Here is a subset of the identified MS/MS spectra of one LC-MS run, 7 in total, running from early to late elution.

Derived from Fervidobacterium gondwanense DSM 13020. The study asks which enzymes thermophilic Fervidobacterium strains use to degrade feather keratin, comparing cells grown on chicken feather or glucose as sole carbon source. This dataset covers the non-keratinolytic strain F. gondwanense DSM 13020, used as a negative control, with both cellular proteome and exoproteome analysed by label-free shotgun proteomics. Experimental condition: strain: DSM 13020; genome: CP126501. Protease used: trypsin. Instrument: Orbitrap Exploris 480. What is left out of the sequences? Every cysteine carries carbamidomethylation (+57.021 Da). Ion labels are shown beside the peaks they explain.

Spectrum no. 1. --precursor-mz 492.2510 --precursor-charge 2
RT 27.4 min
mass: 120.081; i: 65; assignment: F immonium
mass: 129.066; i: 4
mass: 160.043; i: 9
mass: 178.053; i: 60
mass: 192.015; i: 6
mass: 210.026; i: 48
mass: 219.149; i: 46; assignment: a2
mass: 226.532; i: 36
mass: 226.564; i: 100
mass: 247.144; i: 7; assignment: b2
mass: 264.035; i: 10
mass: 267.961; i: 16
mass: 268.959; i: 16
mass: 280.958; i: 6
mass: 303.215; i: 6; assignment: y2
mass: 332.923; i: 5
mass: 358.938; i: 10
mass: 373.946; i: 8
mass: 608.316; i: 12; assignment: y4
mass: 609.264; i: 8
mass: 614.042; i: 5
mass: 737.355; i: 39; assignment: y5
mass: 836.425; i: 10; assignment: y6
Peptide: FVEW[Trp->Kynurenin]DRK
Estimated probability: 85%

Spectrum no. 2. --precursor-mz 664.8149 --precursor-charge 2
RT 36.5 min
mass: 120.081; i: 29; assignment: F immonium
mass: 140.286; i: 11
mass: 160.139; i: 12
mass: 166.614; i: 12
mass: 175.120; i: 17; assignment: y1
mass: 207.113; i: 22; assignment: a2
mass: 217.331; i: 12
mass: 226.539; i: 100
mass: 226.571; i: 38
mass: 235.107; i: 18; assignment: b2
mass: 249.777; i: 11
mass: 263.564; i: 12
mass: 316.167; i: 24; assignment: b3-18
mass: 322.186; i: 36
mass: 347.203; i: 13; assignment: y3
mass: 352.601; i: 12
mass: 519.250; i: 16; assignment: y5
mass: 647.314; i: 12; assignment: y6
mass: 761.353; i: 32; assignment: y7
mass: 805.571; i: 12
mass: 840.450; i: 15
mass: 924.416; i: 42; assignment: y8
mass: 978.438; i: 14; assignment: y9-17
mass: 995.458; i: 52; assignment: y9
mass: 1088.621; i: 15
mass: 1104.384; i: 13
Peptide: FSVAYNQGN[Deamidated]TAR
Estimated probability: 98%

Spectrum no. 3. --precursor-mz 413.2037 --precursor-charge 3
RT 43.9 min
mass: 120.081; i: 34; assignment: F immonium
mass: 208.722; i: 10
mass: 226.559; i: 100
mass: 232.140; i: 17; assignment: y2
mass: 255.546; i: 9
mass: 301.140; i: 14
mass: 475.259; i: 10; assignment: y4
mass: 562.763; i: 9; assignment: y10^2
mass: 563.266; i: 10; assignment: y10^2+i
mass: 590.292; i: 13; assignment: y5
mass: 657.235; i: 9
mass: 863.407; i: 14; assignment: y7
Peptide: LGGFSWDKN[Deamidated]GR
Estimated probability: 98%

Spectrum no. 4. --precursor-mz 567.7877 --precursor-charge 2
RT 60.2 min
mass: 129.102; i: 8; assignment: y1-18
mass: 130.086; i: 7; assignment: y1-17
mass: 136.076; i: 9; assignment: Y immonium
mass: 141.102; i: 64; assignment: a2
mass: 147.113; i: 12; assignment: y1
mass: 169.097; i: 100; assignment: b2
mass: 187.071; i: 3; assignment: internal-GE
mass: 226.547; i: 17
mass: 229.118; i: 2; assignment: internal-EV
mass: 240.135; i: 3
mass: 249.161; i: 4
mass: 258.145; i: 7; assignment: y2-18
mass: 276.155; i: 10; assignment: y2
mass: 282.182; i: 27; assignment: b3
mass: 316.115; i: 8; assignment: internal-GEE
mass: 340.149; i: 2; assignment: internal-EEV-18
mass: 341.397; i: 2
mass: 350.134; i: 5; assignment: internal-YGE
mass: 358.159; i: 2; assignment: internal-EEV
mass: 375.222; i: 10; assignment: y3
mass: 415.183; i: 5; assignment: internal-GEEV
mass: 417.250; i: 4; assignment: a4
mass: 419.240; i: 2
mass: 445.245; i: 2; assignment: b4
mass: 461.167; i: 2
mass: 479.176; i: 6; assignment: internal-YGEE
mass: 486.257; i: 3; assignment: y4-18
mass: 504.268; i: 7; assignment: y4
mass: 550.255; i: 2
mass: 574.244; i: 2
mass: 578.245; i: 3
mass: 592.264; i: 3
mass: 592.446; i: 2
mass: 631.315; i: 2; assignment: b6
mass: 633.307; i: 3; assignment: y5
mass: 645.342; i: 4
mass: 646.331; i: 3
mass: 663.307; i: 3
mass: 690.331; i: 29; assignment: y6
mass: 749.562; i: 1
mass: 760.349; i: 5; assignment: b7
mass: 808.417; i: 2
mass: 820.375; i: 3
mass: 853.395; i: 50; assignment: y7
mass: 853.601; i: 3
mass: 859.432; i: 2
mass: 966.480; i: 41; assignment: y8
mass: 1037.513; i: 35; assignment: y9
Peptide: PALYGEEVEK
Estimated probability: 99%

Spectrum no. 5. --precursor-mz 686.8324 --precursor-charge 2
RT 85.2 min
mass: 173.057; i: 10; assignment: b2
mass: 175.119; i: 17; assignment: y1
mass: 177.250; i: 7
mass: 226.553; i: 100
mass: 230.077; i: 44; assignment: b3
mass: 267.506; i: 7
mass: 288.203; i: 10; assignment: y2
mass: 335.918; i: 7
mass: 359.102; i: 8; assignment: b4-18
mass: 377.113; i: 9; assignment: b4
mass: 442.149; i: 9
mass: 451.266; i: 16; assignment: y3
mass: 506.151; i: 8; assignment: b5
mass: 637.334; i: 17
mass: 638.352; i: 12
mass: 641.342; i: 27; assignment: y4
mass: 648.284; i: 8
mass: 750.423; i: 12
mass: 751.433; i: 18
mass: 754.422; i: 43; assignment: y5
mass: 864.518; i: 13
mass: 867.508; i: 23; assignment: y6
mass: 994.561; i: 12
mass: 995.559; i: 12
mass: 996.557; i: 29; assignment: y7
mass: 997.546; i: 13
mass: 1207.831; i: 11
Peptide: DGGM[Oxidation]EIIW[Trp->Kynurenin]YIR
Estimated probability: 90%

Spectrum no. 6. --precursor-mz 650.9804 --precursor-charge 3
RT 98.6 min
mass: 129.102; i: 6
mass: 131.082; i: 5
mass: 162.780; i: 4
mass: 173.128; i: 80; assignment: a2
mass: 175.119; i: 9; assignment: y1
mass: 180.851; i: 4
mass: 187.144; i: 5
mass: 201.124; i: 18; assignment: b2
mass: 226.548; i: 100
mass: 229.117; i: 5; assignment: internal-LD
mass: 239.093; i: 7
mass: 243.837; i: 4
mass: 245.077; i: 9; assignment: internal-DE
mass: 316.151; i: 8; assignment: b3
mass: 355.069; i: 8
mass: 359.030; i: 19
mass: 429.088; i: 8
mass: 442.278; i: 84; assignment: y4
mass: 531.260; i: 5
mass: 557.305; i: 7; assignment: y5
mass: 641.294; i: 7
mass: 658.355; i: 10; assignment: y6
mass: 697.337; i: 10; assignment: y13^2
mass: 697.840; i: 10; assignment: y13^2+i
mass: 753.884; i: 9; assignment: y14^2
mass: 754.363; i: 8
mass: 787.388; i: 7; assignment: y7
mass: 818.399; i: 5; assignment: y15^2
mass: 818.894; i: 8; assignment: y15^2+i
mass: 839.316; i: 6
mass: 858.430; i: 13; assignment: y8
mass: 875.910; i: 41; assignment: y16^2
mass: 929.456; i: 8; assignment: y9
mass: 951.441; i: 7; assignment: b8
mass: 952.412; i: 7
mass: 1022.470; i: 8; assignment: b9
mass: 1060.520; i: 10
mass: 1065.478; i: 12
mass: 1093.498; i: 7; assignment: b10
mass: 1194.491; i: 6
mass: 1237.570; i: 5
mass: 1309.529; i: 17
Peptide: SLDELIEEAAAETDPAVR with a sodium ion in place of a proton (+21.982 Da); the site is not settled
Estimated probability: 90%

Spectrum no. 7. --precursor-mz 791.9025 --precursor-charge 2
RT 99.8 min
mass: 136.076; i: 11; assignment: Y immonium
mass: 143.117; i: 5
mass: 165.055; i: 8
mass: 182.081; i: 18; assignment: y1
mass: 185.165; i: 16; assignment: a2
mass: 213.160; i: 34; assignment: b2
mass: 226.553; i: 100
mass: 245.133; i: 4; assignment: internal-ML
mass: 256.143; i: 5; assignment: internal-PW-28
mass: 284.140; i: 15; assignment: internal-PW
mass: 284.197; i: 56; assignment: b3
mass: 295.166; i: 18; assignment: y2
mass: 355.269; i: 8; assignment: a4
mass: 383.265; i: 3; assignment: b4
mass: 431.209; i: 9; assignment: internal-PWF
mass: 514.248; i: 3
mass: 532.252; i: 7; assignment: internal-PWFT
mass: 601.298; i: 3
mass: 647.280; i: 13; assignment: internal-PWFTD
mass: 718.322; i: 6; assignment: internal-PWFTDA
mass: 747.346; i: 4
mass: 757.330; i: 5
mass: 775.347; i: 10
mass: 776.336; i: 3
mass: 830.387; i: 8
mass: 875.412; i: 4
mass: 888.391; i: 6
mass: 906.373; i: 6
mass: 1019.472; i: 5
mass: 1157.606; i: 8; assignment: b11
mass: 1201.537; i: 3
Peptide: IVAVPWFTDAGMLY
Estimated probability: 90%